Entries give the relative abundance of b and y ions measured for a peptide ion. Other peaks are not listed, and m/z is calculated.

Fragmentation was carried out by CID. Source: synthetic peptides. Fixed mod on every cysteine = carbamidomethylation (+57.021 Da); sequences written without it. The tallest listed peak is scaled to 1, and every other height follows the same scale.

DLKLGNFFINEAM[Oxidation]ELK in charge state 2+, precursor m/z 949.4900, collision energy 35
357.213 = 0.110 = b3
389.239 = 0.070 = y3
470.297 = 0.130 = b4
482.244 = 0.010 = y8++
524.795 = 0.020 = b9++
527.319 = 0.050 = b5
536.275 = 0.120 = y4
555.779 = 0.040 = y9++
607.312 = 0.240 = y5
629.313 = 0.030 = y10++
641.362 = 0.170 = b6
646.338 = 0.030 = b11++
681.856 = 0.030 = b12++
686.334 = 0.050 = y11++
714.845 = 0.090 = y12++
736.355 = 0.270 = y6
755.374 = 0.050 = b13++
771.387 = 0.120 = y13++
788.430 = 0.440 = b7
819.895 = 0.100 = b14++
835.435 = 1.000 = y14++
850.398 = 0.880 = y7
876.437 = 0.490 = b15++
891.977 = 0.750 = y15++
935.499 = 0.310 = b8
963.482 = 0.320 = y8
1048.583 = 0.480 = b9
1110.550 = 0.940 = y9
1162.625 = 0.230 = b10
1257.618 = 0.440 = y10
1291.668 = 0.140 = b11
1362.705 = 0.080 = b12
1428.683 = 0.540 = y12
1509.741 = 0.070 = b13
1541.767 = 0.120 = y13
1638.783 = 0.140 = b14
1669.862 = 0.010 = y14
1751.867 = 0.100 = b15

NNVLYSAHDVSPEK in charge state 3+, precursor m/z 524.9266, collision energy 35
229.093 = 0.130 = b2
328.162 = 0.190 = b3
406.201 = 0.020 = y7++
441.246 = 0.070 = b4
450.222 = 0.010 = b8++
460.240 = 0.020 = y4
485.235 = 0.100 = y9++
507.736 = 0.070 = b9++
559.309 = 0.020 = y5
566.767 = 0.350 = y10++
604.309 = 0.010 = b5
623.309 = 1.000 = y11++
649.312 = 0.010 = b12++
672.843 = 0.730 = y12++
674.336 = 0.030 = y6
729.865 = 0.030 = y13++

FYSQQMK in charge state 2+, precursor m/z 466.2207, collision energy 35
147.113 = 0.010 = y1
278.153 = 0.020 = y2
311.139 = 0.260 = b2
398.171 = 0.030 = b3
406.212 = 0.020 = y3
534.270 = 0.040 = y4
621.302 = 1.000 = y5
654.288 = 0.010 = b5
784.366 = 0.080 = y6
785.329 = 0.060 = b6

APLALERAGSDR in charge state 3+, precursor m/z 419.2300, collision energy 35
169.097 = 0.050 = b2
175.119 = 0.020 = y1
282.181 = 0.040 = b3
331.172 = 0.020 = y6++
353.218 = 0.030 = b4
376.227 = 0.020 = b7++
395.694 = 1.000 = y7++
452.236 = 0.210 = y8++
487.754 = 0.400 = y9++
505.237 = 0.020 = y5
541.285 = 0.020 = b11++
544.296 = 0.770 = y10++
592.823 = 0.070 = y11++

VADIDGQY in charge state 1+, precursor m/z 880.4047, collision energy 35
286.140 = 0.060 = b3
310.140 = 0.020 = y2
367.161 = 0.010 = y3
399.224 = 0.060 = b4
482.188 = 0.080 = y4
514.251 = 0.260 = b5
571.272 = 0.070 = b6
595.272 = 0.070 = y5
699.331 = 1.000 = b7
710.299 = 0.120 = y6
781.336 = 0.010 = y7

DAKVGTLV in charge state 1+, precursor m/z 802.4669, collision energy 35
315.166 = 0.100 = b3
332.218 = 0.010 = y3
414.235 = 0.350 = b4
471.256 = 0.130 = b5
488.308 = 0.180 = y5
572.304 = 0.410 = b6
616.403 = 0.200 = y6
685.388 = 1.000 = b7
687.440 = 0.370 = y7

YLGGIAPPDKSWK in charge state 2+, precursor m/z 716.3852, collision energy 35
277.155 = 0.030 = b2
333.192 = 0.010 = y2
391.198 = 0.070 = b4
420.224 = 0.040 = y3
429.229 = 0.040 = y7++
464.748 = 0.020 = y8++
504.282 = 0.080 = b5
521.290 = 0.010 = y9++
548.319 = 0.160 = y4
550.293 = 0.030 = b11++
575.319 = 0.170 = b6
578.311 = 0.390 = y11++
634.854 = 0.070 = y12++
663.346 = 0.030 = y5
672.372 = 0.020 = b7
760.399 = 0.040 = y6
857.452 = 1.000 = y7
884.451 = 0.070 = b9
928.489 = 0.580 = y8
1012.546 = 0.020 = b10
1041.573 = 0.050 = y9
1098.594 = 0.030 = y10
1099.578 = 0.030 = b11
1155.616 = 0.140 = y11
1285.658 = 0.070 = b12

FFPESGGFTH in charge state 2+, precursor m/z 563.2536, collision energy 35
295.144 = 0.170 = b2
416.185 = 1.000 = y8++
489.719 = 0.020 = y9++
518.236 = 0.020 = y5
521.239 = 0.020 = b4
605.268 = 0.030 = y6
608.271 = 0.010 = b5
734.310 = 0.010 = y7
831.363 = 0.500 = y8
970.430 = 0.010 = b9

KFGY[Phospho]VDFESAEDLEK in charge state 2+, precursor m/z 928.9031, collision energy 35
276.155 = 0.050 = y2
333.192 = 0.030 = b3
389.239 = 0.380 = y3
396.193 = 0.050 = y7++
460.714 = 0.070 = y8++
469.196 = 0.090 = b7++
504.266 = 0.240 = y4
533.718 = 0.060 = b8++
534.248 = 0.060 = y9++
576.222 = 0.190 = b4
577.234 = 0.090 = b9++
591.762 = 0.020 = y10++
612.752 = 0.190 = b10++
633.309 = 0.220 = y5
641.296 = 0.070 = y11++
675.290 = 0.330 = b5
677.274 = 0.090 = b11++
704.346 = 0.340 = y6
734.787 = 0.310 = b12++
762.811 = 0.130 = y12++
790.317 = 0.780 = b6
791.378 = 0.680 = y7
855.850 = 0.110 = b14++
864.856 = 0.840 = y14++
920.421 = 0.480 = y8
937.386 = 0.130 = b7
1066.428 = 0.460 = b8
1067.489 = 1.000 = y9
1153.460 = 0.080 = b9
1182.516 = 0.690 = y10
1224.497 = 0.120 = b10
1281.584 = 0.500 = y11
1353.540 = 0.260 = b11
1468.567 = 0.380 = b12
1524.614 = 0.090 = y12
1581.651 = 0.890 = b13
1710.693 = 0.420 = b14
1728.704 = 0.240 = y14

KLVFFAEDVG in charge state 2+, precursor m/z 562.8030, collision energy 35
290.135 = 0.010 = y3
341.255 = 0.100 = b3
419.177 = 0.030 = y4
475.753 = 0.190 = b8++
488.323 = 0.130 = b4
490.214 = 0.070 = y5
525.287 = 1.000 = b9++
635.392 = 0.120 = b5
637.283 = 0.050 = y6
706.429 = 0.070 = b6
784.351 = 0.090 = y7
835.471 = 0.070 = b7
950.498 = 0.370 = b8

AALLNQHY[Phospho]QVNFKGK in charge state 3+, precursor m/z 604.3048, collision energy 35
204.134 = 0.020 = y2
256.166 = 0.120 = b3
297.174 = 0.010 = y5++
346.708 = 0.020 = y6++
369.250 = 0.030 = b4
479.298 = 0.040 = y4
483.293 = 0.030 = b5
496.223 = 0.030 = b8++
532.252 = 0.030 = y8++
560.253 = 0.080 = b9++
593.341 = 0.170 = y5
664.811 = 0.020 = y10++
666.808 = 0.030 = b11++
692.409 = 0.050 = y6
721.832 = 0.740 = y11++
740.343 = 0.020 = b12++
748.410 = 0.020 = b7
778.375 = 0.900 = y12++
804.390 = 0.020 = b13++
820.468 = 0.020 = y7
832.901 = 0.020 = b14++
834.917 = 1.000 = y13++
870.435 = 0.060 = y14++
1063.497 = 0.010 = y8
1119.498 = 0.010 = b9
1218.567 = 0.010 = b10